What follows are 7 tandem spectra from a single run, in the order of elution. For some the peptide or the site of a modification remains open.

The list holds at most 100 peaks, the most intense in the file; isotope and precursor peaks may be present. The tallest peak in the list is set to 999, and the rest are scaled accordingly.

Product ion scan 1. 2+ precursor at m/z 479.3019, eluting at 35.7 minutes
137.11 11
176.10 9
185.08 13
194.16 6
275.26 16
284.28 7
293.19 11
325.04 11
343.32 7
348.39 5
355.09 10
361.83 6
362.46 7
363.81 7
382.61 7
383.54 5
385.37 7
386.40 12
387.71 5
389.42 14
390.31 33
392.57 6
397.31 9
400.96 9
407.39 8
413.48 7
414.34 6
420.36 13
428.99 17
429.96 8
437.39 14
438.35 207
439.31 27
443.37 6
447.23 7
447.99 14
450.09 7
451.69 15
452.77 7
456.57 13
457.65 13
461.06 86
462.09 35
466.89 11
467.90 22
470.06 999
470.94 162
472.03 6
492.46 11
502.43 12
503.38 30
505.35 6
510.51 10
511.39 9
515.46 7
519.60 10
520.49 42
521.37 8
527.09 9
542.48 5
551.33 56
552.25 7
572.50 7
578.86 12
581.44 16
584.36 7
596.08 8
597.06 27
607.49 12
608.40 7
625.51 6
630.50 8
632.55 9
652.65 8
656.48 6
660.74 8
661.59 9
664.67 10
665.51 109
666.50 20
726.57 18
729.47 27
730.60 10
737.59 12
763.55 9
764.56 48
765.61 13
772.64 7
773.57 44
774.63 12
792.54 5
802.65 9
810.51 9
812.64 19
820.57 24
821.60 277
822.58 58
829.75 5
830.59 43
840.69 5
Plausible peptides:
  K[Label:13C(6)15N(2)]GVNLPGVR[Label:13C(6)15N(4)] [0.99]
Modifications: a heavy SILAC label on K1 and a heavy SILAC label on R9
Chemical formula: C29[13C]12H74N8[15N]6O11
Annotated peaks: [(390.31, "b4-NH3+"), (438.35, "y4+"), (439.31, "y4+ M+1"), (470.06, "p-H2O++"), (503.38, "b5-NH3+"), (520.49, "b5+"), (521.37, "b5+ M+1"), (551.33, "y5+"), (552.25, "y5+ M+1"), (665.51, "y6+"), (666.50, "y6+ M+1"), (764.56, "y7+"), (765.61, "y7+ M+1"), (773.57, "b8+"), (774.63, "b8+ M+1"), (821.60, "y8+"), (822.58, "y8+ M+1")]

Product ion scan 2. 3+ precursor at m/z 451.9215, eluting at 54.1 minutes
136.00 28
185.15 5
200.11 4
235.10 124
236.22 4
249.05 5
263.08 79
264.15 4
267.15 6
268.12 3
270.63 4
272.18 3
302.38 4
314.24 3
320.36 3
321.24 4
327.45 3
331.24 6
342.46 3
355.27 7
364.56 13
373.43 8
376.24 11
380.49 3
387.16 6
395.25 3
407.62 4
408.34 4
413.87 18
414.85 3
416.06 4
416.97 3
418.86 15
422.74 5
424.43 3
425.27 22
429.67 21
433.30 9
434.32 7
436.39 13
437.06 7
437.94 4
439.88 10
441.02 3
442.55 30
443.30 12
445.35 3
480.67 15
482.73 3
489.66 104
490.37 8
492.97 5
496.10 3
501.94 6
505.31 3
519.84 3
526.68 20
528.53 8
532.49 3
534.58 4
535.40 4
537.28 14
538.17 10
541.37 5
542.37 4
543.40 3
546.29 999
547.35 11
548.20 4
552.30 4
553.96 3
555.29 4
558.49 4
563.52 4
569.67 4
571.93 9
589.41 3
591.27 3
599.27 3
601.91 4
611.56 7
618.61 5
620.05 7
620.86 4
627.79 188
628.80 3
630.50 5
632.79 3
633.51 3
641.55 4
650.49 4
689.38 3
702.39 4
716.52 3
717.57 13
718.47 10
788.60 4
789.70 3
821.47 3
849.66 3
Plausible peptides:
  VYLENSDLVK[Label:13C(6)15N(2)]R[Label:13C(6)15N(4)] [0.90]
Modifications: a heavy SILAC label on K10 and a heavy SILAC label on R11
Chemical formula: C47[13C]12H98N10[15N]6O19
Annotated peaks: [(136.00, "imm(Y)"), (235.10, "a2+"), (263.08, "b2+"), (425.27, "y7++"), (489.66, "y8++"), (546.29, "y9++"), (627.79, "y10++")]

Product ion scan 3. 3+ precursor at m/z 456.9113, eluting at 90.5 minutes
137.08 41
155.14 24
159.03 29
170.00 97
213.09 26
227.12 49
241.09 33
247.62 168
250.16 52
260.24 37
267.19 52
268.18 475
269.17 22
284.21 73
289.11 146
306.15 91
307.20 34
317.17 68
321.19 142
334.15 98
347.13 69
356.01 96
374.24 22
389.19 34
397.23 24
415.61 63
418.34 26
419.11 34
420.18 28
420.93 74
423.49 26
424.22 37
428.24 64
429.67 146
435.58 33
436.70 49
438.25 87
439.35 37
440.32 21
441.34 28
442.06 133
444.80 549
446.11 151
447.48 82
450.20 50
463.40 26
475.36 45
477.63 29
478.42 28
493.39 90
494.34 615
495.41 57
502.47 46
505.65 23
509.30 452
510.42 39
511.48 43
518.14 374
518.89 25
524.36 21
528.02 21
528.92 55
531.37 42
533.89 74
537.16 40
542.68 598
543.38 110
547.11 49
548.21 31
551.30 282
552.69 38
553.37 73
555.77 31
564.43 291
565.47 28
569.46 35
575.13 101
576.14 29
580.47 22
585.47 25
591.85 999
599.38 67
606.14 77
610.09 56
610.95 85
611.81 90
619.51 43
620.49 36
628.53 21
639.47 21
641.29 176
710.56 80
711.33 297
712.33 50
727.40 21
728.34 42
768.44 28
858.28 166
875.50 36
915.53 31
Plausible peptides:
  WFEEK[Label:13C(6)15N(2)]FPEIK[Label:13C(6)15N(2)] [0.99]
Modifications: a heavy SILAC label on K5 and a heavy SILAC label on K10
Chemical formula: C55[13C]12H93N9[15N]4O17
Annotated peaks: [(155.14, "y1+"), (247.62, "y4++"), (268.18, "y2+"), (306.15, "a2+"), (321.19, "y5++"), (334.15, "b2+"), (397.23, "y3+"), (429.67, "b6-NH3++ or b6-H2O++"), (438.25, "b6++"), (444.80, "y7-H2O++"), (494.34, "y4+"), (495.41, "y4+ M+1"), (509.30, "y8-H2O++"), (518.14, "y8++"), (542.68, "b8-H2O++ or b8-NH3++"), (551.30, "b8++"), (591.85, "y9++"), (641.29, "y5+"), (728.34, "b5+"), (875.50, "b6+")]

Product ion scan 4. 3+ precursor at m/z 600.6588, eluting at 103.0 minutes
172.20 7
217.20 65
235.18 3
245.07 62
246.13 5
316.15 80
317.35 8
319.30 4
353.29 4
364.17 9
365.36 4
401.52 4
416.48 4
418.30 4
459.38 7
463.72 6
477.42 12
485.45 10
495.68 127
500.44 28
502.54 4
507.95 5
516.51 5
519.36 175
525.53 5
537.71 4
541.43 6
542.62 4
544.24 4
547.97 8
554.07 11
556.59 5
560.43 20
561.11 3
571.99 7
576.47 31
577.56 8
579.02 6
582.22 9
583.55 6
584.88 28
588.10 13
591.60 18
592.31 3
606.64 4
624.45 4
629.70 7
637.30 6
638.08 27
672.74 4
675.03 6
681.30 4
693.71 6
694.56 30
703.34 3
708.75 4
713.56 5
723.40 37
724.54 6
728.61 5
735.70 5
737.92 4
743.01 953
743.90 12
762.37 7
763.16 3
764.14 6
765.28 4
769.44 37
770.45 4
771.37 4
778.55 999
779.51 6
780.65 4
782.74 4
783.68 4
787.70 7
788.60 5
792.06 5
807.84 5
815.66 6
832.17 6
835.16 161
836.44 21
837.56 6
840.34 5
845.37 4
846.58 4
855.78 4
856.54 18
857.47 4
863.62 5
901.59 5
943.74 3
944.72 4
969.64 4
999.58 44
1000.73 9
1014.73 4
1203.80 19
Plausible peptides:
  MLAPIAPHIGEELWSK[Label:13C(6)15N(2)] [0.90]
Modifications: a heavy SILAC label on K16
Chemical formula: C77[13C]6H130N18[15N]2O22S
Annotated peaks: [(217.20, "a2+"), (245.07, "b2+"), (316.15, "b3+"), (495.68, "y13+++"), (519.36, "y14+++"), (638.08, "y11++"), (743.01, "y13++"), (769.44, "y14-H2O++"), (778.55, "y14++"), (835.16, "y15++")]

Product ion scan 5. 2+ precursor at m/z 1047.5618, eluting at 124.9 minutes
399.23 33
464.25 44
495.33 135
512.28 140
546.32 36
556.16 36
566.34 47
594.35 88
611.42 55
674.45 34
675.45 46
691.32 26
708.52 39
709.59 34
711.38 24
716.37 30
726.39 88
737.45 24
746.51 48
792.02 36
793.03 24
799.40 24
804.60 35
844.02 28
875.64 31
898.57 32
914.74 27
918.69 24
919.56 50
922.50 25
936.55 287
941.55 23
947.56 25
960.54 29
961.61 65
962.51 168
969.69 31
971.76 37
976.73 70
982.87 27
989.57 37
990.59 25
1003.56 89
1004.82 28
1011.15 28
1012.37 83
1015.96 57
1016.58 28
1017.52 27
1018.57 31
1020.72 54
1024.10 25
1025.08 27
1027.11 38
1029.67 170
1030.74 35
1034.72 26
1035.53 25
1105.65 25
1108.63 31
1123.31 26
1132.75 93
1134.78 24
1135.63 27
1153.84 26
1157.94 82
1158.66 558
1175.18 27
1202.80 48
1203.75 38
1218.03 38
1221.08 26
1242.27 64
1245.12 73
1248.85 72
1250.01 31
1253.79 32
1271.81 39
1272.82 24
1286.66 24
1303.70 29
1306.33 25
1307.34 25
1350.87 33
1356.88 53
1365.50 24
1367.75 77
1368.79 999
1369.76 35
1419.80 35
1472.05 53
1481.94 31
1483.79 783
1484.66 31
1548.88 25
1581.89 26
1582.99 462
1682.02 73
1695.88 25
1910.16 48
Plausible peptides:
  GLQNVVDPLPVSEAEFLTR[Label:13C(6)15N(4)] [0.99]
Modifications: a heavy SILAC label on R19
Chemical formula: C87[13C]6H150N20[15N]4O30
Annotated peaks: [(399.23, "y3+"), (495.33, "b5-NH3+"), (512.28, "b5+"), (546.32, "y4+"), (594.35, "b6-NH3+"), (611.42, "b6+"), (675.45, "y5+"), (708.52, "b7-H2O+"), (726.39, "b7+"), (746.51, "y6+"), (875.64, "y7+"), (898.57, "y16++"), (919.56, "b9-NH3+"), (936.55, "b9+"), (962.51, "y8+"), (1016.58, "b10-NH3+"), (1132.75, "b11+"), (1158.66, "y10+"), (1253.79, "y11-H2O+"), (1271.81, "y11+"), (1272.82, "y11+ M+1"), (1350.87, "y12-H2O+"), (1368.79, "y12+"), (1369.76, "y12+ M+1"), (1419.80, "b14+"), (1483.79, "y13+"), (1484.66, "y13+ M+1"), (1548.88, "b15+"), (1582.99, "y14+"), (1682.02, "y15+"), (1695.88, "b16+"), (1910.16, "b18+")]

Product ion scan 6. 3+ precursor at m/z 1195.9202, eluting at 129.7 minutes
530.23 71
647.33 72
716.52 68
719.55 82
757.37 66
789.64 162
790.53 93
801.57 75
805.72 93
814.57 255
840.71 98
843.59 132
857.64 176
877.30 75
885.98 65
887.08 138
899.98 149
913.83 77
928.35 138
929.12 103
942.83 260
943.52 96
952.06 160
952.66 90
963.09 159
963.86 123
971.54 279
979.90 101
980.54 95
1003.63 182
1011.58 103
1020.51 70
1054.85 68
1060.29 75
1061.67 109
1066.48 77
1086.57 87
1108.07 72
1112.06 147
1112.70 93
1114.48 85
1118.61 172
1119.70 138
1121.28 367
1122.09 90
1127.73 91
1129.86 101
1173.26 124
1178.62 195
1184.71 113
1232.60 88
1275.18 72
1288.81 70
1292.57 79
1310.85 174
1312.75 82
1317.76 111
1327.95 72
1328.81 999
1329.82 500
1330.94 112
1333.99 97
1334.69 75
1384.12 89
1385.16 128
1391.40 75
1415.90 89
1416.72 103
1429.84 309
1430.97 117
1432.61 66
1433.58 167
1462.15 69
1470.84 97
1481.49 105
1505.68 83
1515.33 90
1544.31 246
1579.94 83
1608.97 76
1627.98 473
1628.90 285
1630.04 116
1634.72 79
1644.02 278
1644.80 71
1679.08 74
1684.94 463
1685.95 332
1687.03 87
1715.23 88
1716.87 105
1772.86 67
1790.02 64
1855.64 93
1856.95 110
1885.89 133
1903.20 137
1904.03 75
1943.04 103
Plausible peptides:
  QTAAQFGDFHVMVNNAGLGPTTPIDTITEEQFK[Label:13C(6)15N(2)] [0.99]
Modifications: a heavy SILAC label on K33
Chemical formula: C152[13C]6H241N39[15N]2O52S
Annotated peaks: [(647.33, "b6+"), (801.57, "b8-H2O+"), (814.57, "y14++"), (857.64, "b16-H2O++"), (885.98, "b17-H2O++"), (928.35, "y17++"), (1003.63, "y8+"), (1086.57, "b10-NH3+"), (1118.61, "y9+"), (1119.70, "y9+ M+1"), (1129.86, "b22++"), (1310.85, "y24++ or y11-H2O+"), (1328.81, "y11+"), (1329.82, "y11+ M+1"), (1429.84, "y12+"), (1430.97, "y12+ M+1"), (1627.98, "y14+"), (1628.90, "y14+ M+1"), (1679.08, "y31++"), (1684.94, "y15+"), (1685.95, "y15+ M+1")]

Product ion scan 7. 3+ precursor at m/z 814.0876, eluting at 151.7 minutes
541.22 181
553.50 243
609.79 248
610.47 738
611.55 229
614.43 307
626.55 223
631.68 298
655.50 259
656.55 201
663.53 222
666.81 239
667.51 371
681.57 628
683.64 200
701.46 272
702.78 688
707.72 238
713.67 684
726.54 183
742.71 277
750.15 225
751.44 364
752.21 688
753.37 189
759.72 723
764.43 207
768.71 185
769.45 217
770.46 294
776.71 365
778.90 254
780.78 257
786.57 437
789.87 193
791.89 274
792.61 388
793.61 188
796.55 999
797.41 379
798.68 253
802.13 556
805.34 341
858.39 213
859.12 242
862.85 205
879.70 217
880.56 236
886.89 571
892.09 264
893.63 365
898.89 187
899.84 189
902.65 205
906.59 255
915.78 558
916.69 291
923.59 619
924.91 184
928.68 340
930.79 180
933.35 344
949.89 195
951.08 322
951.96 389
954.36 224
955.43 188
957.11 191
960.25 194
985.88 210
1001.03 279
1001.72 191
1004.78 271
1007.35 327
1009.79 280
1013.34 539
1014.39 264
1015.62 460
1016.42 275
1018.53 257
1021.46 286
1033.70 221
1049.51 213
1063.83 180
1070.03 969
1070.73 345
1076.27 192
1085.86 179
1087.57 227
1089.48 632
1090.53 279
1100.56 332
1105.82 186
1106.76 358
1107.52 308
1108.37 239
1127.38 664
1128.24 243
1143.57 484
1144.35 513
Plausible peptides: unassigned

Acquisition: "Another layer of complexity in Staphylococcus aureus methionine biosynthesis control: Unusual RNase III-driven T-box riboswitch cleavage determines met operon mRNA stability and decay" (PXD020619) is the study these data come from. Taxon: Staphylococcus aureus subsp. aureus str. Newman. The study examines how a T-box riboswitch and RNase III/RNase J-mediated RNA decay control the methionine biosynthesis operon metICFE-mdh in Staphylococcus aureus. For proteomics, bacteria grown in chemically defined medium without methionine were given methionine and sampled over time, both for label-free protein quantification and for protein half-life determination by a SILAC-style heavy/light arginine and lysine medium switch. Peptides were produced with trypsin as the protease. Fragment ions were generated by CID. Expect fragment mass errors of up to 0.5 m/z.